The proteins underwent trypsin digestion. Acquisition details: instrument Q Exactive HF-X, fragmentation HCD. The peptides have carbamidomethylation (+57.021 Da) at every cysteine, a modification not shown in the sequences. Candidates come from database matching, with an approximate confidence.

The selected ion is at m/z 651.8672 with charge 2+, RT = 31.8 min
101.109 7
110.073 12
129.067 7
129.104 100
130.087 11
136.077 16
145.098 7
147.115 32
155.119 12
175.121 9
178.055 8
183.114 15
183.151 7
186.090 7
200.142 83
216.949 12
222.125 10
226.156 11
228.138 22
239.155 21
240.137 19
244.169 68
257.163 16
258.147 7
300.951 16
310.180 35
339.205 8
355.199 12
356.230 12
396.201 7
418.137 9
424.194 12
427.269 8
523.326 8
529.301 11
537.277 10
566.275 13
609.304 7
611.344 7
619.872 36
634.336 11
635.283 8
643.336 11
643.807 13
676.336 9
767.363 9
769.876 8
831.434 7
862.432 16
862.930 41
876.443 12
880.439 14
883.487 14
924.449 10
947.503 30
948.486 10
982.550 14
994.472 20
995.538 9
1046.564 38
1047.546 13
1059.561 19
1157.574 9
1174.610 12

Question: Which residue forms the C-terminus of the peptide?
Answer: That is lysine (K).

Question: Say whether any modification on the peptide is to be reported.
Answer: Yes (oxidation on M7).

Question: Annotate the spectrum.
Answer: a1 (101.109) | y1-H2O (129.104) | y1-NH3 (130.087) | y1 (147.115) | y2-H2O (226.156) | b2-H2O (239.155) | b2-NH3 (240.137) | y2 (244.169) | b2 (257.163) | internal VAS (258.147) | b3-NH3 (339.205) | y3-H2O (355.199) | b3 (356.230) | b4 (427.269) | y5 (529.301) | p-NH3++ (643.336) | y6 (676.336) | b8 (831.434) | y8 (876.443) | y9 (947.503) | y10 (1046.564) | b10 (1059.561) | y11-NH3 (1157.574) | y11 (1174.610)

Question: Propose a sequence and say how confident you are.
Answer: KQVASIM[Oxidation]GVEPK [very strong]

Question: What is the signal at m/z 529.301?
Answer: Ion: y5. m/z: 529.301. Corresponds to the last 5 residues (GVEPK), charge 1+.